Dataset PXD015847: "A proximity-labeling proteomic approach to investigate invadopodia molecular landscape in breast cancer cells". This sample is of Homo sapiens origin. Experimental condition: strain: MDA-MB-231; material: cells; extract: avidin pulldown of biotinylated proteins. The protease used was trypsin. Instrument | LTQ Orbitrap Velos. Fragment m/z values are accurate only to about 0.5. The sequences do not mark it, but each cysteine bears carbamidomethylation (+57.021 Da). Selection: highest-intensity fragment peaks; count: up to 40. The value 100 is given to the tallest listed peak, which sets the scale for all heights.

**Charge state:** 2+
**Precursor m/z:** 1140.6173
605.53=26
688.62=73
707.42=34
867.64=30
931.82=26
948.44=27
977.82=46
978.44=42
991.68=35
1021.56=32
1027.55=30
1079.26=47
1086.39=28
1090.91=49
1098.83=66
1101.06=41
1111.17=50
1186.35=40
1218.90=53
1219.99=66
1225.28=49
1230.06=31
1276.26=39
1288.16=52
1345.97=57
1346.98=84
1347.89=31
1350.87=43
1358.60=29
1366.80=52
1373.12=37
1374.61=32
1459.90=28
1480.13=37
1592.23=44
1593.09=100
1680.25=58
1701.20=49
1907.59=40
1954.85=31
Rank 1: [Formyl]-NLAGPVEIIGNIMEISNLLNK - 35%
Assigned peaks: 688.62 is y6, 977.82 is y18^2, 1219.99 is b12, 1345.97 is y12, 1350.87 is b13, 1480.13 is b14, 1593.09 is b15, 1680.25 is b16, 1701.20 is y15